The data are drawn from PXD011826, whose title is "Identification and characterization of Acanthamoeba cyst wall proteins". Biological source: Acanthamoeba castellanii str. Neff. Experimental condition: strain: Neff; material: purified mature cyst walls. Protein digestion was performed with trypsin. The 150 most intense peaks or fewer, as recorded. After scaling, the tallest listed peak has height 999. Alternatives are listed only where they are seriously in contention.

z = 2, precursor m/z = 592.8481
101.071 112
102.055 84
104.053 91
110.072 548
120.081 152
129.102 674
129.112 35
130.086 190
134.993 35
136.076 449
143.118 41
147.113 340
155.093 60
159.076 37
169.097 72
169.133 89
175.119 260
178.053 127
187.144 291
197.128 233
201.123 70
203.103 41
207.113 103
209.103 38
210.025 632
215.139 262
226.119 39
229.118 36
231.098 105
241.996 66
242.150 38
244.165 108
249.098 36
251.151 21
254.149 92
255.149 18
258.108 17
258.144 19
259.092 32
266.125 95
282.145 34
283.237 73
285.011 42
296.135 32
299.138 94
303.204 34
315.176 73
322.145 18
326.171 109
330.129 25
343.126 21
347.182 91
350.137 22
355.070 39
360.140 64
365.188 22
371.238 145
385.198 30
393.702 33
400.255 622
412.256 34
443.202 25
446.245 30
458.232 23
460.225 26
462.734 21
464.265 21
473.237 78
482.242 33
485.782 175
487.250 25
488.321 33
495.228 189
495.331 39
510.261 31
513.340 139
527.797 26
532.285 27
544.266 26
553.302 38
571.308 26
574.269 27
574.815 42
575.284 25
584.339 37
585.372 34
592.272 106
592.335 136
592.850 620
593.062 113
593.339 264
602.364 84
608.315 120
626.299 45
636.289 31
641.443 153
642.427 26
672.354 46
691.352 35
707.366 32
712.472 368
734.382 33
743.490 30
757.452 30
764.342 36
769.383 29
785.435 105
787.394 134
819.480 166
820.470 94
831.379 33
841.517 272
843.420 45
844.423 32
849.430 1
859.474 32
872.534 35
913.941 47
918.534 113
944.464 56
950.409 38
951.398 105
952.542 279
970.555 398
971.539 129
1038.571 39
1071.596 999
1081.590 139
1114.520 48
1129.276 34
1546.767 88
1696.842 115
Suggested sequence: LTEEAKLPGVK
ID confidence: secure, 99%
PTMs: none
Chemical formula: C53H93N13O17
Mass error: +0.3 ppm
Matched intensity: 48%
Backbone bonds with an ion: 9 of 10
Source protein: Actin bundling protein (ACA1_260120, L8GG08)
Residues: 189-199
Species: Acanthamoeba castellanii
Neutral mass: 1183.682 Da
Assignments: y10 1071.596; y1-H2O 129.102; y4 400.255; precursor++ 592.850; y9 970.555; y7 712.472; y1 147.113; a2 187.144; y9-H2O 952.542; y8 841.517; b2 215.139; b2-H2O 197.128; y1-NH3 130.086; y9++ 485.782; y6 641.443; y5 513.340; b3-H2O 326.171; b7 785.435; internal TE 231.098; internal PGV 254.149; immonium E 102.055; internal TEE 360.140; b6 672.354; internal TE-CO 203.103; b10 1038.571; precursor-NH3++ 584.339; y3 303.204; y8-H2O++ 412.256; internal EE 259.092; y10-NH3++ 527.797; b5 544.266; internal EEA 330.129